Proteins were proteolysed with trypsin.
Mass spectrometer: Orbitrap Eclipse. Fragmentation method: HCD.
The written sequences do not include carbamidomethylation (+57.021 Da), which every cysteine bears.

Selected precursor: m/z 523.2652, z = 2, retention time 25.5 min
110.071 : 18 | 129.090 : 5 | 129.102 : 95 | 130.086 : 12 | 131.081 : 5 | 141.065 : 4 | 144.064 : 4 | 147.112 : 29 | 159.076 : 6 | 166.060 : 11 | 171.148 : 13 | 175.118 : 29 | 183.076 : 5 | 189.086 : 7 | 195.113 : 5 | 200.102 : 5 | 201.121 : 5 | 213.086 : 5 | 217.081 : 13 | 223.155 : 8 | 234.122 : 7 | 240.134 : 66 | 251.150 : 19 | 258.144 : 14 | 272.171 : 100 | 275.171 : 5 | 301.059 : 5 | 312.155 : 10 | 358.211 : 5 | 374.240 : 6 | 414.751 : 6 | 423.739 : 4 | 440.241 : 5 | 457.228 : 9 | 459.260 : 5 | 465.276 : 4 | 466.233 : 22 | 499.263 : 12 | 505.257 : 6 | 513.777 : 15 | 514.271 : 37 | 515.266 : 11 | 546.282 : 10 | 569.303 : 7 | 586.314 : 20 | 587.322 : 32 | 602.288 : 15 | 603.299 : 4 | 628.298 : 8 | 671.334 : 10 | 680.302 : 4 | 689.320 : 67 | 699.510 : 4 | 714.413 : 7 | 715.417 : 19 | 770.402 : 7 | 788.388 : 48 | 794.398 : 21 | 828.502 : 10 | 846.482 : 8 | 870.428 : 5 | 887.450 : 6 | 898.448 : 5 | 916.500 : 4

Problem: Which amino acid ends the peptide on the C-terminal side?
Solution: R, arginine.

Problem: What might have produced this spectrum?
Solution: GTVVSSQDPR
Certainty: confident

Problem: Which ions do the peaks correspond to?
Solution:
m/z 175.118: y1
m/z 272.171: y2
m/z 602.288: y5
m/z 689.320: y6
m/z 788.388: y7
m/z 887.450: y8
m/z 159.076: b2
m/z 258.144: b3
m/z 870.428: y8-NH3
m/z 141.065: b2-H2O
m/z 240.134: b3-H2O
m/z 131.081: a2
m/z 201.121: TV internal
m/z 213.086: DP internal

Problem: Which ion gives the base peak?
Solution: For m/z 272.171, the assignment is y2: the last 2 residues (PR), charge 1+.

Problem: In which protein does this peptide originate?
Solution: 28S rRNA (uridine-N(3))-methyltransferase (LOC100770213, A0A8C2MVW1), residues 242 to 251; number of other genes with the same peptide: 1.

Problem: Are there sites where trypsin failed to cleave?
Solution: Missed sites: 0.

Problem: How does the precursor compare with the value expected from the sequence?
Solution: Taking 523.2673 as the calculated m/z, the error equals -4.0 ppm.